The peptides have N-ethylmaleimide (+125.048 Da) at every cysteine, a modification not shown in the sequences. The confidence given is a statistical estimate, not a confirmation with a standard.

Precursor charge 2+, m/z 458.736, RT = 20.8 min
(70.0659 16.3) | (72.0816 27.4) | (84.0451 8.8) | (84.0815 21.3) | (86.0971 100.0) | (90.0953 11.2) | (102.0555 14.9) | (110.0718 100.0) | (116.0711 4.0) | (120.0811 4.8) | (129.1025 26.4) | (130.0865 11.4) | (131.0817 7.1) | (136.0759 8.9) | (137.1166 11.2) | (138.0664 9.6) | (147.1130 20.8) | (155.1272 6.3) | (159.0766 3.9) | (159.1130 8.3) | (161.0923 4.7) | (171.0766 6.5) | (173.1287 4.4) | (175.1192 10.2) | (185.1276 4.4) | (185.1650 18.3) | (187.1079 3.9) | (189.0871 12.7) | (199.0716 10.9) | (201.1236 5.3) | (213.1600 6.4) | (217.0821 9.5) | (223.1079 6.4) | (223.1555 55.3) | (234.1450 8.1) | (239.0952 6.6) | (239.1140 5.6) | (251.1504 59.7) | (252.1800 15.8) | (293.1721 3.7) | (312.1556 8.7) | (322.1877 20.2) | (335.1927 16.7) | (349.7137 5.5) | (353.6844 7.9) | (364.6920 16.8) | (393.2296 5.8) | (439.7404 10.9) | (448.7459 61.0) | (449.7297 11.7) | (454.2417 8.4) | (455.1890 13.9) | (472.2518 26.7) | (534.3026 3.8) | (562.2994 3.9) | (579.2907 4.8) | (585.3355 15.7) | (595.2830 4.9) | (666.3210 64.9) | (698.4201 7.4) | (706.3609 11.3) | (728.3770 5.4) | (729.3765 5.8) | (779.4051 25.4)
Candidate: HLSQEFR
Reliability: firm
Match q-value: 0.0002
Protein's organism: Drosophila melanogaster
Neutral mass: 915.457 Da
Residues the ladder does not order: Q4-E5
Assignments: 84.0451 = immonium E-H2O, 86.0971 = immonium L/I, 102.0555 = immonium E, 110.0718 = immonium H, 120.0811 = immonium F, 173.1287 = internal-LS-CO, 175.1192 = y1, 201.1236 = internal-LS, 223.1555 = a2, 251.1504 = b2, 322.1877 = y2, 449.7297 = precursor-H2O++, 579.2907 = y4, 595.2830 = b5, 666.3210 = y5, 779.4051 = y6
Another precursor seems to contribute: ESLLHTSK [z=2] - 147.1130 = y1, 217.0821 = b2, 234.1450 = y2, 335.1927 = y3, 472.2518 = y4, 585.3355 = y5, 698.4201 = y6

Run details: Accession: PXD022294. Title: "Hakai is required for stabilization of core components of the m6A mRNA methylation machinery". Sample: Drosophila melanogaster. The sample: strain: S2R+; material: cells; silac mix: Hakai knockdown (heavy) vs lacZ control knockdown (light), forward. The digesting enzyme was trypsin. Instrument: Q Exactive Plus, HCD.